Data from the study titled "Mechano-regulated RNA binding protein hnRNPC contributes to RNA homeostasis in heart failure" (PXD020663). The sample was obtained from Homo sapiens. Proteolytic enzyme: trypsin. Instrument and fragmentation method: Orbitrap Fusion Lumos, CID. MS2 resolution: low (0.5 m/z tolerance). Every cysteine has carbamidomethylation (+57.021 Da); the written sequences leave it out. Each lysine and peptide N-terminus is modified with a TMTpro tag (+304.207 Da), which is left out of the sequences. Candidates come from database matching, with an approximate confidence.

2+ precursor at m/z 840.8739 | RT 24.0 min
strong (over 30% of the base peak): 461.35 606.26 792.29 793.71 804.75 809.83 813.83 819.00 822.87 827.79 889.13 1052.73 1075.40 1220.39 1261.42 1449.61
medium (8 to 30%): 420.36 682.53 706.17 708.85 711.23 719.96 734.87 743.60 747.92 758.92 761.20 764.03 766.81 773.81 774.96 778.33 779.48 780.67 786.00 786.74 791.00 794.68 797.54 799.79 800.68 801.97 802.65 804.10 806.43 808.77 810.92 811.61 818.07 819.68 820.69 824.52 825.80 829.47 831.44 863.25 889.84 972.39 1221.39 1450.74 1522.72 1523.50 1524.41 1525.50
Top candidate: DADADAGGGADGGDGR - 90%
Elemental formula: C58[13C]7H102N20[15N]2O30
Monoisotopic mass: 1679.7308 Da
Mass error: +1.5 ppm
Matched intensity: 33%
Cleavages seen: 7 of 15
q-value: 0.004
Fragment assignments:
461.35  y(5)
606.26  b(3)
761.20  y(9)
792.29  b(5)
863.25  b(6)
889.13  y(11)
1075.40  y(13)
1220.39  b(11)
1221.39  b(11) iso1
1261.42  y(15)
1449.61  b(14)
1450.74  b(14) iso1